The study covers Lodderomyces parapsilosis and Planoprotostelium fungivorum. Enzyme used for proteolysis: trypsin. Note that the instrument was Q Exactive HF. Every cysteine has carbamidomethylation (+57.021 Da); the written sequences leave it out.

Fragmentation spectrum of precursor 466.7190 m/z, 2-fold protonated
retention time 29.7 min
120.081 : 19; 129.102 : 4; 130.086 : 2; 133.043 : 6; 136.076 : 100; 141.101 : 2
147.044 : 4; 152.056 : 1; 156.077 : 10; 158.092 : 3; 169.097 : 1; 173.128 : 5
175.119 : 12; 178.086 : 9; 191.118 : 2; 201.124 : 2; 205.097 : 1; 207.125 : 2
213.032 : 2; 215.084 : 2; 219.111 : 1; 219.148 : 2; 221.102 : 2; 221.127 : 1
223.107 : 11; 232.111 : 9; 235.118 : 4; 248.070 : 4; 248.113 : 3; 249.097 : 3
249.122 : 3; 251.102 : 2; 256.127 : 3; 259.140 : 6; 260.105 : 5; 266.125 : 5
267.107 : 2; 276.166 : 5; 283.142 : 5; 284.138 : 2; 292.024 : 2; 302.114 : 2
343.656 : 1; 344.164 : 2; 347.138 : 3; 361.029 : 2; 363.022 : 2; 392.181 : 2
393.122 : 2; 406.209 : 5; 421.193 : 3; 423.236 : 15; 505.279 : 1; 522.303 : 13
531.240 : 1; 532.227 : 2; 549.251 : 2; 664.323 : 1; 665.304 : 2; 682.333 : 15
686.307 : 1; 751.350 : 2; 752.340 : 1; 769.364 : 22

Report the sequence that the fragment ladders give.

For the precursor at m/z 466.7190 in charge state 2+, the neutral mass is 931.423 Da.

y ions, from the C-terminus, starting at water plus a proton (19.018):
y1 175.119: +156.101 = R
y2 276.166: +101.047 = T
y3 423.236: +147.070 = F
y4 522.303: +99.067 = V
y5 682.333: +160.030 = C(+57.02)
y6 769.364: +87.031 = S
From the last y ion up to MH+: 163.07 = Y

The peptide in the match is YSCVFTR, at 931.422 Da by calculation.

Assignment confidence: firm
Peaks accounted for: 120.081 (F immonium) | 133.043 (C(cam) immonium) | 136.076 (Y immonium) | 158.092 (y1-17) | 175.119 (y1) | 221.127 (internal FT-28) | 223.107 (a2) | 232.111 (internal CV-28) | 248.070 (internal SC) | 249.122 (internal FT) | 251.102 (b2) | 259.140 (y2-17) | 260.105 (internal CV) | 276.166 (y2) | 347.138 (internal SCV) | 393.122 (b3-18) | 406.209 (y3-17) | 423.236 (y3) | 505.279 (y4-17) | 522.303 (y4) | 664.323 (y5-18) | 665.304 (y5-17) | 682.333 (y5) | 751.350 (y6-18) | 752.340 (y6-17) | 769.364 (y6)